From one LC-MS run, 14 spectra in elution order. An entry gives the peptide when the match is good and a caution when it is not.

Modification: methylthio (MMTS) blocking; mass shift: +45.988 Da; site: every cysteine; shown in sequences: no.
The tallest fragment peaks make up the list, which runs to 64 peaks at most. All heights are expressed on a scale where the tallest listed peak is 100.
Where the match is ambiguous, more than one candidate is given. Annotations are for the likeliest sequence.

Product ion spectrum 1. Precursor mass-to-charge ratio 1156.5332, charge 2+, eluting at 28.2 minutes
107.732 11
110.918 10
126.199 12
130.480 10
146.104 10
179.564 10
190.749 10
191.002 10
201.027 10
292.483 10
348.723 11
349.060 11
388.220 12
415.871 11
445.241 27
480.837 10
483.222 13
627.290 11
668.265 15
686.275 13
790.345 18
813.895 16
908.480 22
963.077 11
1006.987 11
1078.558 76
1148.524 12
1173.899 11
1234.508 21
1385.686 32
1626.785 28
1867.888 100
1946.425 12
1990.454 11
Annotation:
mz,ion
388.22,y4
445.24,y5 +G
908.48,y10
1078.56,y12 +P[Oxidation]G
1385.69,y15 +P[Oxidation]GH
1626.79,y18 +P[Oxidation]GA
813.90,y18^2
1867.89,y21 +P[Oxidation]GA
686.28,b8
1234.51,b14
668.27,b8-H2O
483.22,internal P[Oxidation]GAP[Oxidation]GA
Candidate peptides:
1. GENGSP[Oxidation]GAP[Oxidation]GAP[Oxidation]GHP[Oxidation]GPP[Oxidation]GPVGPSGK (prob. 0.35)

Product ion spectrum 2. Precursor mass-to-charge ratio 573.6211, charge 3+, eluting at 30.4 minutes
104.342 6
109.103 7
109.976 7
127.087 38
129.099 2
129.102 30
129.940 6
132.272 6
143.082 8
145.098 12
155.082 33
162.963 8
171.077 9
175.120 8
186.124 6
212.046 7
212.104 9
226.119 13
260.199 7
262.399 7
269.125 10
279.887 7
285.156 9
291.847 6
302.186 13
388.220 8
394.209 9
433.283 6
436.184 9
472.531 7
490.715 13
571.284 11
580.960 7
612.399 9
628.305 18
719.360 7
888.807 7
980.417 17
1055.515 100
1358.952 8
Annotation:
mz,ion
175.12,y1 +R
571.28,y5
628.31,y6 +G
1055.52,y10
155.08,b2 +GP
226.12,b3 +A
127.09,a2
143.08,internal P[Oxidation]G-CO
171.08,internal P[Oxidation]G
186.12,internal KG
212.10,internal PN
269.13,internal GPN
285.16,internal NGI
Candidate peptides:
1. GPAGPNGIP[Oxidation]GEKGPP[Oxidation]GER (prob. 0.35)

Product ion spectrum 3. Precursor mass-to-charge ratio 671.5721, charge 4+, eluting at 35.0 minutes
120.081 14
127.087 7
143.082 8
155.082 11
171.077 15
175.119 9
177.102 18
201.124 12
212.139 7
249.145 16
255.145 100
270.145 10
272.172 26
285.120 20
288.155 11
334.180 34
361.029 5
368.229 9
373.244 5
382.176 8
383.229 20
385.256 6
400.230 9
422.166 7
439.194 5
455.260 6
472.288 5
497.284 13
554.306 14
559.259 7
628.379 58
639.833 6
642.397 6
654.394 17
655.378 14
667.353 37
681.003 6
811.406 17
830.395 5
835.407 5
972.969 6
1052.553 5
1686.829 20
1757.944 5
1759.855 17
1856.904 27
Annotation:
mz,ion
175.12,y1 +R
272.17,y2 +P
400.23,y4 +AG
497.28,y5 +P
249.15,y5^2
554.31,y6 +G
667.35,y7 +P[Oxidation]
334.18,y7^2
811.41,y9 +GS
1052.55,y12 +GAI
1686.83,y19
681.00,y23^3
255.15,y2-NH3
835.41,y19-NH3^2
177.10,a2
127.09,internal PG-CO
143.08,internal AA
155.08,internal PG
171.08,internal P[Oxidation]G
285.12,internal GNP[Oxidation]
439.19,internal PGNP[Oxidation]G
120.08,imm(F)
Candidate peptides:
1. GFPGNP[Oxidation]GPP[Oxidation]GSP[Oxidation]GAAGHQGAIGSP[Oxidation]GPAGPR (prob. 0.10)
2. GFP[Oxidation]GNPGPP[Oxidation]GSP[Oxidation]GAAGHQGAIGSP[Oxidation]GPAGPR (prob. 0.10)
3. GFP[Oxidation]GNP[Oxidation]GPPGSP[Oxidation]GAAGHQGAIGSP[Oxidation]GPAGPR (prob. 0.10)
4. GFP[Oxidation]GNP[Oxidation]GPP[Oxidation]GSPGAAGHQGAIGSP[Oxidation]GPAGPR (prob. 0.05)
Positional isomers that this scan does not fully resolve.

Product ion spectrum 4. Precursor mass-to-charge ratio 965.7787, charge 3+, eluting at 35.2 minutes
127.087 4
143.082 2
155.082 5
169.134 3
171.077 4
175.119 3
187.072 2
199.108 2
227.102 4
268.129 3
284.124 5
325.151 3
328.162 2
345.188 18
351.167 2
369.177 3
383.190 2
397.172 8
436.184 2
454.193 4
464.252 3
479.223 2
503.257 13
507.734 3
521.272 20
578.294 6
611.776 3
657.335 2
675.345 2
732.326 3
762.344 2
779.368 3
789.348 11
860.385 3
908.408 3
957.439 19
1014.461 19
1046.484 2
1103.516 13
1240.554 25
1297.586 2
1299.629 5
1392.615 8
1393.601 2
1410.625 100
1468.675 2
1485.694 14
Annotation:
mz,ion
175.12,y1 +R
345.19,y3 +P[Oxidation]G
503.26,y5 +GT
732.33,y7 +ND
789.35,y8 +G
860.39,y9 +A
957.44,y10 +P
479.22,y10^2
1014.46,y11 +G
507.73,y11^2
1240.55,y13 +PE
1297.59,y14 +G
1410.63,y15 +P[Oxidation]
155.08,b2 +GP
268.13,b3 +P[Oxidation]
325.15,b4 +G
521.27,b6 +PV
578.29,b7 +G
675.35,b8 +P
1046.48,b12
1103.52,b13 +G
1299.63,b15 +PV
1485.69,b17 +GE
328.16,y3-NH3
611.78,y13-H2O^2
1392.62,y15-H2O
1393.60,y15-NH3
657.34,b8-H2O
1468.68,b17-NH3
127.09,a2
143.08,internal P[Oxidation]G-CO
171.08,internal P[Oxidation]G
187.07,internal GE
199.11,internal PE-CO
227.10,internal PE
284.12,internal GPE
383.19,internal PVGE
397.17,internal EP[Oxidation]GP
454.19,internal P[Oxidation]GPEG
464.25,internal PP[Oxidation]GPV
Candidate peptides:
1. GPP[Oxidation]GPVGPP[Oxidation]GSNGPVGEP[Oxidation]GPEGPAGNDGTP[Oxidation]GR (prob. 0.70)

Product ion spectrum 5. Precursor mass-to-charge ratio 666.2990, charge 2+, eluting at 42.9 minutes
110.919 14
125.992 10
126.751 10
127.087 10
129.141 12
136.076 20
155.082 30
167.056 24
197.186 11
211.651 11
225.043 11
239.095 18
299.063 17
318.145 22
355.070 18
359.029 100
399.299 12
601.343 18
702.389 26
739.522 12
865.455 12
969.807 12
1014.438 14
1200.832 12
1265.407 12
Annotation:
mz,ion
601.34,y6
702.39,y7 +T
865.46,y8 +Y
155.08,b2 +PG
318.15,b3 +Y
127.09,a2
136.08,imm(Y)
Candidate peptides:
1. PGYCYTALANGR (prob. 0.90)

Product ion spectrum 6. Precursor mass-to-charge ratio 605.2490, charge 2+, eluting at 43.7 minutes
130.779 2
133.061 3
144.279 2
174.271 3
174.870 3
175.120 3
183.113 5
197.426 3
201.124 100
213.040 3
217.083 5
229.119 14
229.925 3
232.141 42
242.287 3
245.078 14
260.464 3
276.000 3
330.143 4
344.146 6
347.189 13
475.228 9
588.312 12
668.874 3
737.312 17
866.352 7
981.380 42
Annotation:
mz,ion
175.12,y1 +R
232.14,y2 +G
475.23,y4 +QN[Deamidated]
588.31,y5 +L
737.31,y6 +C
866.35,y7 +E
981.38,y8 +D
229.12,b2 +DI
344.15,b3 +D
330.14,y3-NH3
201.12,a2
217.08,internal DE-CO
245.08,internal DE
Candidate peptides:
1. DIDECLQN[Deamidated]GR (prob. 0.99)

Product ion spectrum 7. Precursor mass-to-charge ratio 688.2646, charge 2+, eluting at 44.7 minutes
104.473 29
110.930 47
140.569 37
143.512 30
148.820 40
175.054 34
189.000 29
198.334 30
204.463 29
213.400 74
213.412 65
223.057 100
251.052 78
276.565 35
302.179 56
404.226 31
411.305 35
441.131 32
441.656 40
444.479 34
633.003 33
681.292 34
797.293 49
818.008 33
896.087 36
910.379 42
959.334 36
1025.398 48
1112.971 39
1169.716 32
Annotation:
mz,ion
404.23,y4
797.29,y7 +DEC
910.38,y8 +I
1025.40,y9 +D
251.05,b2 +TC
223.06,a2
Candidate peptides:
1. TCVDIDECATGR with an M+1 precursor (prob. 0.90)

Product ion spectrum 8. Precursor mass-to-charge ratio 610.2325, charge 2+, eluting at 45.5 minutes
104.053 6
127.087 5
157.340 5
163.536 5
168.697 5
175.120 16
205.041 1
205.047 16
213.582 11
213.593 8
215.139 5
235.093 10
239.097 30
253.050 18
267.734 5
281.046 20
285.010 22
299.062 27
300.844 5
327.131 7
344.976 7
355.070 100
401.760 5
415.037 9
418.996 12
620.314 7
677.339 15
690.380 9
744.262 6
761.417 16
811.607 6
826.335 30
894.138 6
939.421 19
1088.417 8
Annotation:
mz,ion
175.12,y1 +R
620.31,y5
677.34,y6 +G
826.34,y7 +C
939.42,y8 +I
1088.42,y9 +C
281.05,b2 +MC
253.05,a2
104.05,imm(M)
Candidate peptides:
1. MCICGPGYQR (prob. 0.99)

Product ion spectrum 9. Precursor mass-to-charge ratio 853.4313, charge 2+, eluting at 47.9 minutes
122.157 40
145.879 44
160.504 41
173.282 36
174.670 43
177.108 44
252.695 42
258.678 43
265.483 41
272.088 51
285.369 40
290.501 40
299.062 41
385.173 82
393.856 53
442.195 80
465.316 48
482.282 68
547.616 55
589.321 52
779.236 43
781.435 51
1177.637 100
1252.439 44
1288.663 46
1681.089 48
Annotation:
mz,ion
482.28,y4
781.44,y7 +ALD
1177.64,y11
589.32,y11^2
272.09,b2 +[Formyl]-QD
385.17,b3 +L
442.20,b4 +G
Candidate peptides:
1. [Formyl]-QDLGSPEGIALDHLGR (prob. 0.40)

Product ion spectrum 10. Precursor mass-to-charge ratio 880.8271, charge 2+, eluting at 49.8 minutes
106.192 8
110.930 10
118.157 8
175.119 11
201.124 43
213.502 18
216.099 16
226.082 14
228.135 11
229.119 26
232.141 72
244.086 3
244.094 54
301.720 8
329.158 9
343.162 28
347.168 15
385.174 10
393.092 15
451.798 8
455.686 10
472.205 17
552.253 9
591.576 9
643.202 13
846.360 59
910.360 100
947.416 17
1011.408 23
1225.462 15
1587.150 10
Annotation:
mz,ion
175.12,y1 +R
232.14,y2 +G
347.17,y3 +N[Deamidated]
643.20,y5 +CM[Oxidation]
910.36,y8 +PGI
455.69,y8^2
1011.41,y9 +T
229.12,b2 +DI
343.16,b3 +N
472.21,b4 +E
329.16,y3-H2O
846.36,y8-CH4SO
947.42,y9-CH4SO
201.12,a2
216.10,internal NE-CO
226.08,internal NE-H2O
228.14,internal IN
244.09,internal NE
385.17,internal ETPG
393.09,internal NEC
Candidate peptides:
1. DINECETPGICM[Oxidation]N[Deamidated]GR (prob. 0.70)
2. DINECETP[Oxidation]GICMN[Deamidated]GR (prob. 0.30)
Positional isomers that this scan does not fully resolve.

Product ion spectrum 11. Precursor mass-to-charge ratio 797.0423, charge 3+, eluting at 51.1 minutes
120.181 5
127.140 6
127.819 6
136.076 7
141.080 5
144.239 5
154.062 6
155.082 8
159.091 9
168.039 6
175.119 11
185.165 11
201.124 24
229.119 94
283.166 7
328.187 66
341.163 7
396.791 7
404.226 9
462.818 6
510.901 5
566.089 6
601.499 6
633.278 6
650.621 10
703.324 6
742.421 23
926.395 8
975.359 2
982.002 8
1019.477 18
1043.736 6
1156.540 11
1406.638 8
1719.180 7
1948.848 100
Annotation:
mz,ion
175.12,y1 +R
404.23,y3 +TQ
742.42,y6 +PQI
1019.48,y8 +CQ
1156.54,y9 +H
1406.64,y11 +SY
926.40,y15^2
1948.85,y16 +P
229.12,b2 +DL
328.19,b3 +V
201.12,a2
155.08,internal PG
341.16,internal PGW
136.08,imm(Y)
159.09,imm(W)
Candidate peptides:
1. DLVIPGWN[Deamidated]SSYHCQPQITQR (prob. 0.90)

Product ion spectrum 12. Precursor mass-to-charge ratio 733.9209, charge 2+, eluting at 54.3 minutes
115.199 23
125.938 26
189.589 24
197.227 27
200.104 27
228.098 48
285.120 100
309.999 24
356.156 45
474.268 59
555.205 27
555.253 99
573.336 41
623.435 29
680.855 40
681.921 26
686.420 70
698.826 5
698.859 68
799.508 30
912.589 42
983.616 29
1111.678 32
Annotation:
mz,ion
474.27,y4
573.34,y5 +V
686.42,y6 +L
799.51,y7 +I
912.59,y8 +L
1111.68,y10 +QA
228.10,b2 +[Formyl]-QA
285.12,b3 +G
356.16,b4 +A
555.25,b6 +QA
200.10,a2
Candidate peptides:
1. [Formyl]-QAGAQALILVGLER (prob. 0.90)

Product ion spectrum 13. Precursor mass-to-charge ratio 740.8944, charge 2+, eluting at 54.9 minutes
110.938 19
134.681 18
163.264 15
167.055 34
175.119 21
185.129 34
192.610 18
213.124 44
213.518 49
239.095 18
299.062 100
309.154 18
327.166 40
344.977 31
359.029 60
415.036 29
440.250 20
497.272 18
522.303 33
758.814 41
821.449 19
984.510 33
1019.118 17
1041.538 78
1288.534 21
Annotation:
mz,ion
175.12,y1 +R
522.30,y4 +YAL
821.45,y7 +ALD
984.51,y8 +Y
1041.54,y9 +G
213.12,b2 +[Formyl]-AL
327.17,b3 +N
440.25,b4 +L
497.27,b5 +G
309.15,b3-H2O
185.13,a2
Candidate peptides:
1. [Formyl]-ALNLGYALDYALR (prob. 0.85)

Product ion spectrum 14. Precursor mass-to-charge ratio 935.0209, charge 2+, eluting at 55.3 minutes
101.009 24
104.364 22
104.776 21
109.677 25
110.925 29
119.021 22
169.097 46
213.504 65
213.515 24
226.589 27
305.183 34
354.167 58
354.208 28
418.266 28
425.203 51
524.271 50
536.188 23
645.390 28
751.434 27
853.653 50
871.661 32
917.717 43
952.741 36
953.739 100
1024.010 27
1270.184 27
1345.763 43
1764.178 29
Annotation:
mz,ion
305.18,y3 +ASK
418.27,y4 +L
645.39,y6 +QV
1345.76,y13
354.17,b3 +[Formyl]-VEP
425.20,b4 +A
524.27,b5 +V
Candidate peptides:
1. [Formyl]-VEPAVSSIVNSIQVLASK (prob. 0.40)

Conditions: The sample under study is from Mus musculus. Atlas of the normal mouse pancreas matrisome, built to inform a synthetic 3D matrix for pancreatic ductal adenocarcinoma organoids. Extracellular matrix proteins from normal pancreata of 10 C57BL/6 mice were profiled by label-free LC-MS/MS. Sample details: strain: C57BL/6; material: pancreas; health: normal; extract: extracellular matrix proteins. Proteins were subjected to digestion with trypsin. What were the spectra measured on? Q Exactive HF-X.